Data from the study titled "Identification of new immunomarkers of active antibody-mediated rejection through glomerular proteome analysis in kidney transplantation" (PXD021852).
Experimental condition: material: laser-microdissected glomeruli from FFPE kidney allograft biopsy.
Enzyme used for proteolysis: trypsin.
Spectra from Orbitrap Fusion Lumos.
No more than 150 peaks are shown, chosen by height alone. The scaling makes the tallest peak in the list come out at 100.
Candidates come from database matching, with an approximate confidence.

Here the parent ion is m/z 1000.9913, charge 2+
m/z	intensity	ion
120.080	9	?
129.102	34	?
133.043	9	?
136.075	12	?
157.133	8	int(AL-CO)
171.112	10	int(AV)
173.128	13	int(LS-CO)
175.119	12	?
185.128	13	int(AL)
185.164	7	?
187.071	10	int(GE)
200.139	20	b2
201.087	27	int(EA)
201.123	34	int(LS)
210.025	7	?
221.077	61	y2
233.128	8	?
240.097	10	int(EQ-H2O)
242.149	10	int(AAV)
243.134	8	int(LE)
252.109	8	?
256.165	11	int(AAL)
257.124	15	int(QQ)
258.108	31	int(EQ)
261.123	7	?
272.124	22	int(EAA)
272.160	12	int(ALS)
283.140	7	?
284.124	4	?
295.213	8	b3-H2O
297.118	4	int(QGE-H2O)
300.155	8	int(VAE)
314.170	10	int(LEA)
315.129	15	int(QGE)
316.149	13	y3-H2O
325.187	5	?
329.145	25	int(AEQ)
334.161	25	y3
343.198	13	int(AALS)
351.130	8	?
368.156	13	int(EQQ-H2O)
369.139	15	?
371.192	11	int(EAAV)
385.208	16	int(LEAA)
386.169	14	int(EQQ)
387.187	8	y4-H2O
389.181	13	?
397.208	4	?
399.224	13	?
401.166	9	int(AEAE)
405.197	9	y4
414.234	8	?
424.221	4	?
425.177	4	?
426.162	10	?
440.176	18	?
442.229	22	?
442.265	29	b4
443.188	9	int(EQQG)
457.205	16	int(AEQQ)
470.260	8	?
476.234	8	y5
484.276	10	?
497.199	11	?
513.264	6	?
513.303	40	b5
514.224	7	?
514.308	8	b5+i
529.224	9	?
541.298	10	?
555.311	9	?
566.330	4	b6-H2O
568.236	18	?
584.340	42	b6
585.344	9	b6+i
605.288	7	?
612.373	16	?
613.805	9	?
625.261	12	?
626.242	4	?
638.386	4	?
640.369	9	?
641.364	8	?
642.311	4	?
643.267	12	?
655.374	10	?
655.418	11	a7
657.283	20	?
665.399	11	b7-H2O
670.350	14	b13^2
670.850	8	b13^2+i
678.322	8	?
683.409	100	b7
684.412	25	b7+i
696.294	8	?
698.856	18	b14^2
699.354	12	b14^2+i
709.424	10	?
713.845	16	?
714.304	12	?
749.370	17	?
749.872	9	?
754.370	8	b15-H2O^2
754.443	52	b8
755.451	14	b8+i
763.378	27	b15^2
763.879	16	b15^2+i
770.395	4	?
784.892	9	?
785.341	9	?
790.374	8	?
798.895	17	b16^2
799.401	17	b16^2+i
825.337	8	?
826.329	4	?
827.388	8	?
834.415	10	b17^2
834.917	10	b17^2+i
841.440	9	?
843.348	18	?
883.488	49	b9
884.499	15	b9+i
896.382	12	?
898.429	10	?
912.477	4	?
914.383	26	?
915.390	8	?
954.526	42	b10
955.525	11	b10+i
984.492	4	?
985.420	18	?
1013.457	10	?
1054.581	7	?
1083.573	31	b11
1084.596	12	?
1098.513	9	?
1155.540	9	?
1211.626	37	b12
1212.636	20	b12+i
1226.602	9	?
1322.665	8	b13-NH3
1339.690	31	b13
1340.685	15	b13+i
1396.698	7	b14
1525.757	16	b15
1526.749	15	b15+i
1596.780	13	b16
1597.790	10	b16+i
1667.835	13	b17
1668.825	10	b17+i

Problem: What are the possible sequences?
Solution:
- AKLEAAVAEAEQQGEAALSD 0.99

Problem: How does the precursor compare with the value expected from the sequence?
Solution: Error -0.9 ppm vs. calculated m/z 1000.9922.